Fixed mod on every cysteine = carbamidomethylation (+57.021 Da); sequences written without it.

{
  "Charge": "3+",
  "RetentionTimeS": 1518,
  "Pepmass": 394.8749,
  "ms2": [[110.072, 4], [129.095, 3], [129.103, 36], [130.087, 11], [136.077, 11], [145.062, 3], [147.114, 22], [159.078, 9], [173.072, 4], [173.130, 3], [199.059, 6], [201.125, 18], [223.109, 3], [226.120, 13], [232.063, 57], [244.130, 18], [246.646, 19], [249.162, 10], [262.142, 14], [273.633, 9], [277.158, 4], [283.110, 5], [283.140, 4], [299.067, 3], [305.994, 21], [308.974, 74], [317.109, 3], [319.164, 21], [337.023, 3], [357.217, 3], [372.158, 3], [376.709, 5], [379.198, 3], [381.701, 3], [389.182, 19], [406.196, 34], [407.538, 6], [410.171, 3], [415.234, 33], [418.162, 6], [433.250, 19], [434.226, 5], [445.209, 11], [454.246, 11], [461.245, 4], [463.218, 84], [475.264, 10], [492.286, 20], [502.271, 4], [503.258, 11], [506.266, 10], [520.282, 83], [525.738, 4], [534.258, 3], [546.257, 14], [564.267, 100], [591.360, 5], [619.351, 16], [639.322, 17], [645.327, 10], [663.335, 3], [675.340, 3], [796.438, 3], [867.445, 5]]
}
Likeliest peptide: DKYIVTGSGDK (very strong)
Formula: C51H83N13O19; Calculated mass: 1181.5928 Da; Matched intensity: 64%; Cleavages seen: 8 of 10; Stretches of unproven order: D1-K2, Y3-I4
What each peak is: 129.103 (y1-H2O) | 130.087 (y1-NH3) | 136.077 (immonium Y) | 145.062 (internal GS) | 147.114 (y1) | 159.078 (internal TG) | 173.130 (internal VT-CO) | 201.125 (internal VT) | 223.109 (y5-H2O++) | 226.120 (b2-H2O) | 244.130 (b2) | 249.162 (internal YI-CO) | 262.142 (y2) | 273.633 (y6-H2O++) | 277.158 (internal YI) | 317.109 (internal GSGD) | 319.164 (y3) | 379.198 (a3) | 389.182 (b3-H2O) | 406.196 (y4) | 445.209 (y5-H2O) | 461.245 (b9++) | 463.218 (y5) | 492.286 (a4) | 502.271 (b4-H2O) | 503.258 (b4-NH3) | 520.282 (b4) | 546.257 (y6-H2O) | 564.267 (y6) | 619.351 (b5) | 645.327 (y7-H2O) | 663.335 (y7)

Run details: The sample was sourced from Homo sapiens. Fragmentation was done with HCD.